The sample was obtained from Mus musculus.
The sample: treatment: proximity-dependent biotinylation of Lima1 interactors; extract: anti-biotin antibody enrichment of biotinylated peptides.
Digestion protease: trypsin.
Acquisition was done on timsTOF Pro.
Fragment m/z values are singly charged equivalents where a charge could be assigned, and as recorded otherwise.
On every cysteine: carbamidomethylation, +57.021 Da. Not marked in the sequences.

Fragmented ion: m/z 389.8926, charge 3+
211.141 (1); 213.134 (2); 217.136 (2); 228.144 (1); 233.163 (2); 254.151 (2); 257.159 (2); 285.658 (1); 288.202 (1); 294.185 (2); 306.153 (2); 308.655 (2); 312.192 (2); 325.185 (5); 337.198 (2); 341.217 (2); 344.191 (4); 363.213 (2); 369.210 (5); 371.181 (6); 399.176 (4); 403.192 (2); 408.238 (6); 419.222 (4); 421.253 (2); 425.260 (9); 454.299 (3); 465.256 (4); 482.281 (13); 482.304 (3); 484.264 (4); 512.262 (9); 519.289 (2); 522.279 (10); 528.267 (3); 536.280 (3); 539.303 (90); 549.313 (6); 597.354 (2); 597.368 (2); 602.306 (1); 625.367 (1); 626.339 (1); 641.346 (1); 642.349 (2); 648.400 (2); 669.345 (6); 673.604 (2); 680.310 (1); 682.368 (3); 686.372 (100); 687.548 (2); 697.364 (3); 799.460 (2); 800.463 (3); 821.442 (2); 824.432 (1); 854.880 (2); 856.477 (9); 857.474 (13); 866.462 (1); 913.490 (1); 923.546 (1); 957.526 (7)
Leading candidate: PITGIFGGHIR [99%]
Modified residues: none; Monoisotopic mass: 1166.6560 Da; Mass error: -0.0 ppm; Bond coverage: 8 of 10; Protein's organism: Mus musculus; Neutral mass: 1166.656 Da; Peptide ends: one end was not made by the enzyme; Order not fixed by the main ion series: P1-I2, I10-R11
Ions assigned: b2 = 211.141; y3^2 = 213.134; y2 = 288.202; b3 = 312.192; a4 = 341.217; b4 = 369.210; internal-FGGH = 399.176; y3-17 = 408.238; y3 = 425.260; y4-17 = 465.256; y4 = 482.281; y5-17 = 522.279; y5 = 539.303; y6-17 = 669.345; y6 = 686.372; y7 = 799.460; y8 = 856.477; y9 = 957.526